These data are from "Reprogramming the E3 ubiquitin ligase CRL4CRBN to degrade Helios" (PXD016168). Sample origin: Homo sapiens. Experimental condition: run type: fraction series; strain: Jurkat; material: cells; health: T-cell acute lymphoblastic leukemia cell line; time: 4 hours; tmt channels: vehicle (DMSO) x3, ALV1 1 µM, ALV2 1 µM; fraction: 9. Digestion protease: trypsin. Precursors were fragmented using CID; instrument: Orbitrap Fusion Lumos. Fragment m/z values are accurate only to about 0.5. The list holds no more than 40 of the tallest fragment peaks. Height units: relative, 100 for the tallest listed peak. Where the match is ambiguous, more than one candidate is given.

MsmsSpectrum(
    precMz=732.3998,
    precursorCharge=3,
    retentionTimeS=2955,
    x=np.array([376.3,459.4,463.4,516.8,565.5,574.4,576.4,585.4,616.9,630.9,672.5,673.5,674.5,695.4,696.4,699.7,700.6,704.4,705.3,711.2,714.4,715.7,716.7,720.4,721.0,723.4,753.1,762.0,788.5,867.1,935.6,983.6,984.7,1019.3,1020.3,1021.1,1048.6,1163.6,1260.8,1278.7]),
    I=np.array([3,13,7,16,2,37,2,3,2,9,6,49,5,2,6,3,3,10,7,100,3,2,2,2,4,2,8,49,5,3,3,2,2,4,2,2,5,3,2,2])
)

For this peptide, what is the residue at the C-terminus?
Lysine, i.e. K.

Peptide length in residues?
13 residues long.

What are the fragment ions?
- 376.3: y1
- 463.4: y2
- 576.4: y3
- 673.5: y4
- 788.5: y5
- 935.6: y6
- 1048.6: y7
- 1163.6: y8
- 1278.7: y9
- 516.8: b5^2
- 574.4: b6^2
- 1260.8: b7
- 704.4: b8^2
- 762.0: b9^2
- 867.1: b11^2
- 753.1: b9-H2O^2
- 459.4: b4^2 or y6-H2O^2
- 630.9: b7^2 or y9-H2O^2
- 674.5: y4+i

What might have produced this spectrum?
[TMT6plex]-TK[TMT6plex]NDDDIM[Oxidation]DPISK[TMT6plex], secure

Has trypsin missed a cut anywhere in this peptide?
1: after K2.

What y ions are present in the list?
y1, y2, y3, y4, y5, y6, y7, y8 and y9.

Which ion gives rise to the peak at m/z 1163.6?
The peak at m/z 1163.6 belongs to y8, i.e. the last 8 residues (DIMDPISK), charge 1+.